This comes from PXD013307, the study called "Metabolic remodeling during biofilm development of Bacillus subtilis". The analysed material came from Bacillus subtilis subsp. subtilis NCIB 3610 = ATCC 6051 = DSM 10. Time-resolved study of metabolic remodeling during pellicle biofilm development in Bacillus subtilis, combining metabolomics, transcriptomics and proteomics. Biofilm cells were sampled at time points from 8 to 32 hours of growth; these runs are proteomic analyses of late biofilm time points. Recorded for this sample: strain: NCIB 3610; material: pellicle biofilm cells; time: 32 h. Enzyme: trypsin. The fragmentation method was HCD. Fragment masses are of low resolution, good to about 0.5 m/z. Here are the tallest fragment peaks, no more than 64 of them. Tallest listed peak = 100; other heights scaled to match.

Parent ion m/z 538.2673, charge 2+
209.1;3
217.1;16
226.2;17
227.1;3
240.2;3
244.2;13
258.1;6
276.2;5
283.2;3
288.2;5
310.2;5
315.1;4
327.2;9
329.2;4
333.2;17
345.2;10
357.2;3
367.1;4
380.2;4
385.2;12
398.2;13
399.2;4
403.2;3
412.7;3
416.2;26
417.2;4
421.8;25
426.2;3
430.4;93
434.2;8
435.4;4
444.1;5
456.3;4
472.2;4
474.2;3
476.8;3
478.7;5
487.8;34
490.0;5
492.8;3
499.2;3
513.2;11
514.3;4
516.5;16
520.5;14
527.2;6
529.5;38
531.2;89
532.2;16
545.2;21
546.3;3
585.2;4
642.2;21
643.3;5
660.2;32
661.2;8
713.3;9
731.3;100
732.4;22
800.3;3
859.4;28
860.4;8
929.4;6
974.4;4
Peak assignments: 217.1 (b2) | 258.1 (y2-H2O) | 276.2 (y2) | 315.1 (y3-H2O) | 327.2 (b3-H2O) | 333.2 (y3) | 345.2 (b3) | 398.2 (b4-H2O) | 416.2 (b4) | 430.4 (y8(2+)) | 434.2 (y4) | 487.8 (y9(2+)) | 513.2 (y5-H2O) | 527.2 (b5-H2O) | 529.5 (precursor-H2O(2+)) | 531.2 (y5) | 532.2 (y5 M+1) | 545.2 (b5) | 546.3 (b5 M+1) | 642.2 (b6) | 660.2 (y6) | 661.2 (y6 M+1) | 713.3 (y7-H2O) | 731.3 (y7) | 732.4 (y7 M+1) | 800.3 (b8) | 859.4 (y8) | 860.4 (y8 M+1) | 929.4 (b9) | 974.4 (y9)
Call: TDKAEPTGEK, very strong
Modified residues: none; Elemental formula: C44H74N12O19; Explained intensity: 77%